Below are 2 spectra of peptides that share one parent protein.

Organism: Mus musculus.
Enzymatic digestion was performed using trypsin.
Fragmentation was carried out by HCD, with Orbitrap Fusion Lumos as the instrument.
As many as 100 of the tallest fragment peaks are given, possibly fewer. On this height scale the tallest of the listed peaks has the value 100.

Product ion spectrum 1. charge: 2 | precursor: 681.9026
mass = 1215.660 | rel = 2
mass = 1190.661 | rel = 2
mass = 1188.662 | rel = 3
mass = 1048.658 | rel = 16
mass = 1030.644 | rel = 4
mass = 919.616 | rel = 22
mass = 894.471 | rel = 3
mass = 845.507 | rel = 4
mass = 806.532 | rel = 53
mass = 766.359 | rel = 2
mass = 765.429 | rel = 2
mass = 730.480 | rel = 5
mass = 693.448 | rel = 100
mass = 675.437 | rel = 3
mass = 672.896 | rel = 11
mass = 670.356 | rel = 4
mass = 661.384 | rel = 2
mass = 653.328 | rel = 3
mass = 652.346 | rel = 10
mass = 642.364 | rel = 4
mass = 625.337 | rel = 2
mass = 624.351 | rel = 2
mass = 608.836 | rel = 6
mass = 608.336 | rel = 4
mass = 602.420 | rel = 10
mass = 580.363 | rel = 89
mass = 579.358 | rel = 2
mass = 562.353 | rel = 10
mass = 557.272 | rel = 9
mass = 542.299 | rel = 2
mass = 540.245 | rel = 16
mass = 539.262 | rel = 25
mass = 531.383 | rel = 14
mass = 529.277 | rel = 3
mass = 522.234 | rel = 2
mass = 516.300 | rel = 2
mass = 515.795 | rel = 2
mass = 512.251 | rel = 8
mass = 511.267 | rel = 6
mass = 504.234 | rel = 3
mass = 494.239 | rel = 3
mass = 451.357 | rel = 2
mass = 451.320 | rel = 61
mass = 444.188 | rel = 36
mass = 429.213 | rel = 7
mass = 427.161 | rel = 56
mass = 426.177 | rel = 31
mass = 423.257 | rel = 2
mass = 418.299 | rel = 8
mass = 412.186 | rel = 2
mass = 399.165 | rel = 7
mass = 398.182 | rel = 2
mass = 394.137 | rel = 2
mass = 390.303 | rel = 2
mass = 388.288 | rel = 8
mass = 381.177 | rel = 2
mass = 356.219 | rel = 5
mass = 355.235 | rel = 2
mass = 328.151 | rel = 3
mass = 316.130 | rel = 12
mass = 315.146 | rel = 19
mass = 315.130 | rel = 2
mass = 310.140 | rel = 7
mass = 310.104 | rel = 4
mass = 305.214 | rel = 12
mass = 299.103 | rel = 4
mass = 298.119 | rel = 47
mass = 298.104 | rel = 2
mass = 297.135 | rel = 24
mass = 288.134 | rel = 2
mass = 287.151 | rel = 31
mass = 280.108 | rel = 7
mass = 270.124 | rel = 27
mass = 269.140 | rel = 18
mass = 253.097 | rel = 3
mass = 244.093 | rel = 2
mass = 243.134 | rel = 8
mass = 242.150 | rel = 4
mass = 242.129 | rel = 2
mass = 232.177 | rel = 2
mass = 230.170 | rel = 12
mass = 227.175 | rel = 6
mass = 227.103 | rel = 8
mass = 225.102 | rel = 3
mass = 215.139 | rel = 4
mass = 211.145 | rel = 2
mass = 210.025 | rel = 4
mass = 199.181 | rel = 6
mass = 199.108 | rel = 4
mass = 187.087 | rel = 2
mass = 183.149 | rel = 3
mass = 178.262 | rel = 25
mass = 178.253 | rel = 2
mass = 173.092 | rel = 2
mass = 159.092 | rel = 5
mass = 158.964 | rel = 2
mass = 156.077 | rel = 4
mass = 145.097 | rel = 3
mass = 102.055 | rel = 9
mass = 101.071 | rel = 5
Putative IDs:
#1 QWELLLEK[TMTpro] | near certain
What each peak is: 451.320 = y1, 580.363 = y2, 693.448 = y3, 806.532 = y4, 919.616 = y5, 1048.658 = y6, 315.146 = b2, 444.188 = b3, 557.272 = b4, 670.356 = b5, 562.353 = y2-H2O, 675.437 = y3-H2O, 1030.644 = y6-H2O, 297.135 = b2-H2O, 298.119 = b2-NH3, 426.177 = b3-H2O, 427.161 = b3-NH3, 539.262 = b4-H2O, 540.245 = b4-NH3, 652.346 = b5-H2O, 653.328 = b5-NH3, 765.429 = b6-H2O, 894.471 = b7-H2O, 101.071 = a1, 287.151 = a2, 529.277 = a4, 642.364 = a5, 672.896 = precursor-H2O^2+, 199.181 = internal-LL-CO, 215.139 = internal-EL-CO, 227.175 = internal-LL, 243.134 = internal-EL, 288.134 = internal-WE-CO, 316.130 = internal-WE, 356.219 = internal-ELL, 429.213 = internal-WEL, 542.299 = internal-WELL, 102.055 = immonium E, 159.092 = immonium W, 305.214 = whole tag

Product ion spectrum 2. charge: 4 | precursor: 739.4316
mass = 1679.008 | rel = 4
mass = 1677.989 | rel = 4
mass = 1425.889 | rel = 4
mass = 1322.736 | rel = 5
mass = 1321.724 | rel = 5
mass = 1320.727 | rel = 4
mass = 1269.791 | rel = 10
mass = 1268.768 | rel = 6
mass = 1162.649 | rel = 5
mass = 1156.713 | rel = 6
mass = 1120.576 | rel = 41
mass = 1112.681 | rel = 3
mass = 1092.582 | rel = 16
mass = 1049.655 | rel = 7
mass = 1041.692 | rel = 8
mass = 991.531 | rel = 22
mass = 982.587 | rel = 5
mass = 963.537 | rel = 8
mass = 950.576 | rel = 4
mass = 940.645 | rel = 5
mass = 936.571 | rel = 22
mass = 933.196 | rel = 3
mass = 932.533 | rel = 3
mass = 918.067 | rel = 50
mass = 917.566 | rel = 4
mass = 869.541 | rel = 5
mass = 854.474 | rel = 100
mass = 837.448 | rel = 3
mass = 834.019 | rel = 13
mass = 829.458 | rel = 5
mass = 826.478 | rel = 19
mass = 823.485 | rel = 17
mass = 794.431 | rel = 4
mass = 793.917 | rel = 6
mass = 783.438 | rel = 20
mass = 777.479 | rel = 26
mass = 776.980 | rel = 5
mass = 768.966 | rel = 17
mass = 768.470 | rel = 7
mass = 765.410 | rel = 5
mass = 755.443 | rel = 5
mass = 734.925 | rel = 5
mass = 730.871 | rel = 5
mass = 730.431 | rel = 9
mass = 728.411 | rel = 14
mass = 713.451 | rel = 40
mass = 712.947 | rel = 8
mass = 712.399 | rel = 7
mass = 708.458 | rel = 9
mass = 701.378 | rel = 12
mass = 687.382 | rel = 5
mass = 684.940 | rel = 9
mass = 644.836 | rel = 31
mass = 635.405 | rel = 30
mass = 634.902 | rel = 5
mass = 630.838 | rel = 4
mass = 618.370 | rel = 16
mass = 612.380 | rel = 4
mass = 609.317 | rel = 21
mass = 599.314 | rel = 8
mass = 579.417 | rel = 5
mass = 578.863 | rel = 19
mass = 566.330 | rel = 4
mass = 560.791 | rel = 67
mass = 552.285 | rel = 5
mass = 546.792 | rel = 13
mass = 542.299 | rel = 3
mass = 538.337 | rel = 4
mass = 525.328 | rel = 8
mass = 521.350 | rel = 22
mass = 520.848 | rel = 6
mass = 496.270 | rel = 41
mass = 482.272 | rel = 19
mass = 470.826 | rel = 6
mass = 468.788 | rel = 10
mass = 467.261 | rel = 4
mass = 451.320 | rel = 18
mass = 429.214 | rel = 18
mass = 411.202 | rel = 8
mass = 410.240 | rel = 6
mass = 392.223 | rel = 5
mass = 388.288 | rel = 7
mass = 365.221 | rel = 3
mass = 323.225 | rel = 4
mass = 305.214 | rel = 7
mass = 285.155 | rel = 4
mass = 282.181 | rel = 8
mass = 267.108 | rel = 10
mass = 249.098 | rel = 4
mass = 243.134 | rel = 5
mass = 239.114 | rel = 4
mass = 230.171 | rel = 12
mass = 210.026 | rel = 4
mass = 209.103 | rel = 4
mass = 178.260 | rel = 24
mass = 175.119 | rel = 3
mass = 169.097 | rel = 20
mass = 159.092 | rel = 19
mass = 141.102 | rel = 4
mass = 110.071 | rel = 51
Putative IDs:
#1 RLEAELAAHEPAIQGVLDTGK[TMTpro]K[TMTpro] | near certain
What each peak is: 451.320 = y1, 940.645 = y3, 470.826 = y3^2+, 1041.692 = y4, 521.350 = y4^2+, 1156.713 = y5, 578.863 = y5^2+, 635.405 = y6^2+, 684.940 = y7^2+, 1425.889 = y8, 713.451 = y8^2+, 777.479 = y9^2+, 834.019 = y10^2+, 869.541 = y11^2+, 918.067 = y12^2+, 612.380 = y12^3+, 982.587 = y13^2+, 599.314 = b5, 712.399 = b6, 783.438 = b7, 392.223 = b7^2+, 854.474 = b8, 991.531 = b9, 496.270 = b9^2+, 1120.576 = b10, 560.791 = b10^2+, 609.317 = b11^2+, 644.836 = b12^2+, 701.378 = b13^2+, 765.410 = b14^2+, 793.917 = b15^2+, 768.470 = y9-H2O^2+, 768.966 = y9-NH3^2+, 837.448 = b8-NH3, 755.443 = a7, 826.478 = a8, 963.537 = a9, 1092.582 = a10, 734.925 = precursor-H2O^4+, 141.102 = internal-PA-CO, 169.097 = internal-PA, 209.103 = internal-AH, 239.114 = internal-HE-CO, 243.134 = internal-LE, 249.098 = internal-HE-H2O, 267.108 = internal-HE, 282.181 = internal-PAI, 285.155 = internal-QGV, 410.240 = internal-PAIQ, 467.261 = internal-PAIQG, 566.330 = internal-PAIQGV, 110.071 = immonium H, 305.214 = whole tag

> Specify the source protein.
Spectrin alpha chain, non-erythrocytic 1 (Sptan1, P16546).